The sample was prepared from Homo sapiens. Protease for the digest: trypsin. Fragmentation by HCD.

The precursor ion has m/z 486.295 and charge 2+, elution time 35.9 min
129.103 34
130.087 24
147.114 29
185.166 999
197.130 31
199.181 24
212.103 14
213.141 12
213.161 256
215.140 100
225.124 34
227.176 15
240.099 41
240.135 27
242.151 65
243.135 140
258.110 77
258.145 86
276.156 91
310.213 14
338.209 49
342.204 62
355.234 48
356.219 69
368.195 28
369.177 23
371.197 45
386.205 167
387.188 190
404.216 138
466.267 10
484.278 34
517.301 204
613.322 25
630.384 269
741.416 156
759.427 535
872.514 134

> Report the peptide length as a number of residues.
Its length is 8 residues.

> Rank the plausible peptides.
VLELIQEK [very strong, 99%]

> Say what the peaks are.
y1-18 = 129.103, y1-17 = 130.087, y1 = 147.114, a2 = 185.166, internal LI-28 = 199.181, b2 = 213.161, internal LE-28 = 215.140, internal LE-18 = 225.124, internal LI = 227.176, internal QE-18 = 240.099, internal IQ = 242.151, internal LE = 243.135, internal QE = 258.110, y2-18 = 258.145, y2 = 276.156, internal LEL-18 = 338.209, b3 = 342.204, internal LIQ = 355.234, internal LEL = 356.219, internal IQE = 371.197, y3-18 = 386.205, y3-17 = 387.188, y3 = 404.216, internal ELIQ = 484.278, y4 = 517.301, y5 = 630.384, y6-18 = 741.416, y6 = 759.427, y7 = 872.514

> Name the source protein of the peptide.
RUN and FYVE domain-containing protein 4 (RUFY4, Q6ZNE9), residues 496 to 503.

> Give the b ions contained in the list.
b2 and b3.

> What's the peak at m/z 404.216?
The ion at m/z 404.216 is y3, corresponding to the last 3 residues (QEK), charge 1+.

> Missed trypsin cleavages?
None were missed.